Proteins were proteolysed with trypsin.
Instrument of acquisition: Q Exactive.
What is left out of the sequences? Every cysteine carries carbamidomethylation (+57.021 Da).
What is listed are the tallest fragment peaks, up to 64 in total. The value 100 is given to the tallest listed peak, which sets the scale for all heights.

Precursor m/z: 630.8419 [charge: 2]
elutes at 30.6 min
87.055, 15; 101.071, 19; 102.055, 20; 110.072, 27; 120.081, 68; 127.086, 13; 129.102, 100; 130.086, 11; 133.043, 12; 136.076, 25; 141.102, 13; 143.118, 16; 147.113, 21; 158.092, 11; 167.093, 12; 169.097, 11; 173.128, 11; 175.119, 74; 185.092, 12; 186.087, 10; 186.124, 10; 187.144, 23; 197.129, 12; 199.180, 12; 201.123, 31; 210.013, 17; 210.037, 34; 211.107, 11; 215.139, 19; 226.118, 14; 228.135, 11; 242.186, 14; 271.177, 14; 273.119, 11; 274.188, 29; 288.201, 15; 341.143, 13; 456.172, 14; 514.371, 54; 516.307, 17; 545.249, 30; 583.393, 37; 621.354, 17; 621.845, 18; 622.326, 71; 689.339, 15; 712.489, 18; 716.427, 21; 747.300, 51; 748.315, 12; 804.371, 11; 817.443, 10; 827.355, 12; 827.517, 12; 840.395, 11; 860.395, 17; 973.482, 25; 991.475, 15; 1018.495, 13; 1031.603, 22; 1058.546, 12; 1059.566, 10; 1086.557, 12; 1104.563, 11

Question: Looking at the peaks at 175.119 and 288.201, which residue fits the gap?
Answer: The two peaks differ by 113.082; this matches leucine or isoleucine (L/I), residue mass 113.084.

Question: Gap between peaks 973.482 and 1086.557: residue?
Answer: Observed difference: 113.075. Matching residue: leucine or isoleucine (L/I). Residue mass: 113.084.

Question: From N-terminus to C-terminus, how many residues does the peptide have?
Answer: 10 residues long.

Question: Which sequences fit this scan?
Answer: RLCDSDLLLR
Confidence in the match: secure, 99%

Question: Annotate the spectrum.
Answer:
133.043: C(cam) immonium
158.092: y1-NH3
175.119: y1
271.177: y2-NH3
288.201: y2
514.371: y4
545.249: b4
621.845: precursor-H2O 2+
622.326: precursor-NH3 2+
716.427: y6
747.300: b6
860.395: b7
973.482: b8
991.475: y8
1086.557: b9
1104.563: y9

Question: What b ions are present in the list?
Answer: b4, b6, b7, b8 and b9.